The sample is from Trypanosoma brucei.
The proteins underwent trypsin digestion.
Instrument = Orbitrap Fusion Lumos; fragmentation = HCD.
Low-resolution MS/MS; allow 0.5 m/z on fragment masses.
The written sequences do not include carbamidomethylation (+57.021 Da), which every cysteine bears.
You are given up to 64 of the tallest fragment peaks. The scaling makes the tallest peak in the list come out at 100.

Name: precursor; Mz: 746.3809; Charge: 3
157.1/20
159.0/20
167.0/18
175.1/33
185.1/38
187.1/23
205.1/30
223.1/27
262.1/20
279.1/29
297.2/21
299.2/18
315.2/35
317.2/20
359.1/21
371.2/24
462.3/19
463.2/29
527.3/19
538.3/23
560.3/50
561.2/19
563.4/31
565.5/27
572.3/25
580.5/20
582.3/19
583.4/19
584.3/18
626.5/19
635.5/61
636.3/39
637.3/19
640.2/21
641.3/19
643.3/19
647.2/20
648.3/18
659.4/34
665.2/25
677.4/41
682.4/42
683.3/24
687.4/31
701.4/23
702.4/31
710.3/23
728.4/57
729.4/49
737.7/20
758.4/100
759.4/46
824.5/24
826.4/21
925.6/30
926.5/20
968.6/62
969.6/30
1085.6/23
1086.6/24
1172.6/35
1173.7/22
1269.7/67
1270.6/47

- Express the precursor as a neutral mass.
  First m/z − 1.00728, then × 3: 2236.121 Da.

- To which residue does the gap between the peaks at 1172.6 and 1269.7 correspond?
  The step is 97.1; proline (P) has residue mass 97.1 and matches it.

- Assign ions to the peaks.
  157.1: y1-H2O
175.1: y1
262.1: y2
299.2: b3
462.3: y4
463.2: y8²⁺
563.4: y5
572.3: b6
626.5: y11-H2O²⁺
635.5: y11²⁺
659.4: y6-H2O or a7
677.4: y6
687.4: b7
758.4: b8
759.4: b8 M+1
824.5: y7
925.6: y8
926.5: y8 M+1
968.6: b10
969.6: b10 M+1
1085.6: y9
1172.6: y10
1173.7: y10 M+1
1269.7: y11
1270.6: y11 M+1

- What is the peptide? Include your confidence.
    KAVTTADAPLPSCTFNTTVSR - 99%

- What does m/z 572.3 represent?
  m/z: 572.3 | Ion: b6 | Description: the first 6 residues (KAVTTA), charge 1+

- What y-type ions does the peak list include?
  y1, y2, y4, y5, y6, y7, y8, y9, y10 and y11.

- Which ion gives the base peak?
  m/z 758.4 is labelled b8, which refers to the first 8 residues (KAVTTADA), charge 1+.

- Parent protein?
  Uncharacterized protein (Tb11.02.2530, Q385S6), residues 38 to 58.